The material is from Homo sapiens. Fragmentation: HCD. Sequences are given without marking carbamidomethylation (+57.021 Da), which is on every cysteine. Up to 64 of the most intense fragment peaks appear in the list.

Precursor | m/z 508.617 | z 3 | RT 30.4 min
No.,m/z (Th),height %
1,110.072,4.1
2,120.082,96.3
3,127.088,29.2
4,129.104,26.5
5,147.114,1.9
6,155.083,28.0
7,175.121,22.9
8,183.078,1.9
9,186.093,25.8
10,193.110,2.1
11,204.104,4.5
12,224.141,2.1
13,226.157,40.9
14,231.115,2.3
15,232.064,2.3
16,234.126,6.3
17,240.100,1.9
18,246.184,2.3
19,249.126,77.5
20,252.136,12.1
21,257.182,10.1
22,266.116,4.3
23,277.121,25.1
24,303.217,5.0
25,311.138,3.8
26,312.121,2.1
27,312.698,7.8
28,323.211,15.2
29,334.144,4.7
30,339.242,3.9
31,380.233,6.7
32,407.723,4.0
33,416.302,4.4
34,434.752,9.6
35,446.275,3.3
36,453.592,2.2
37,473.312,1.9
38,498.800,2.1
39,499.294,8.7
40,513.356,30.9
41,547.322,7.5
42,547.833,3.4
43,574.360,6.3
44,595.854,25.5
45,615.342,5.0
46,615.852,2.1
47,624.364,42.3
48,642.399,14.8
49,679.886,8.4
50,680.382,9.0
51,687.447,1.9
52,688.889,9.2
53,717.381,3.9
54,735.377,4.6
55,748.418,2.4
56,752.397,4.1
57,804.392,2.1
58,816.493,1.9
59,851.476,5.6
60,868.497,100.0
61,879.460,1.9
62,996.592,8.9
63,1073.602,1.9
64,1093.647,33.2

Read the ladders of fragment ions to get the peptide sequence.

The neutral mass of the precursor (m/z 508.617, 3+) is 1522.829 Da.

y series, read from the C-terminus, starting from water plus a proton (19.018):
y1 175.121: +156.103 = R
y2 303.217: +128.096 = K
y3 416.302: +113.085 = L/I
y4 513.356: +97.054 = P
y5 642.399: +129.043 = E
y7 868.497: +226.098 = a gap that may be E + P (this step gives no order)
y8 996.592: +128.095 = K
y9 1093.647: +97.055 = P
From the last y ion up to MH+: 430.19 = residues left unassigned

Beginning at a proton (1.007), read the b ions from the N-terminus:
b2 277.121: +276.114 = a gap that may be E + F (this step gives no order)
b3 334.144: +57.023 = G

From b 334.144, y 1093.647 and the neutral mass: 97.05 = P

These singly charged ions give only part of the sequence: <gap 276.114>GPPK<gap 226.098>EPLKR. Read L as L or I.

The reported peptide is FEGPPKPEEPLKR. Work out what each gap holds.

276.114: FE, 276.111 by calculation
226.098: PE, 226.095 by calculation
Calculated mass 1522.814 Da; observed 1522.829 Da.

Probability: 99%
Interpreted peaks:
y1	175.12
y2	303.22
y3	416.30
y4	513.36
y4++	257.18
y5	642.40
y7	868.50
y7++	434.75
y8	996.59
y8++	498.80
y9	1093.65
y9++	547.32
y10++	595.85
y11++	624.36
y12++	688.89
b2	277.12
b3	334.14
y5-H2O++	312.70
y7-NH3	851.48
y11-NH3++	615.85
y12-H2O++	679.89
a2	249.13
int. GP-CO	127.09
int. GP	155.08
int. PK	226.16
int. GPP	252.14
int. PPK	323.21
int. PLK	339.24
int. GPPK	380.23
immonium F	120.08
y12-H2O++ isotope	680.38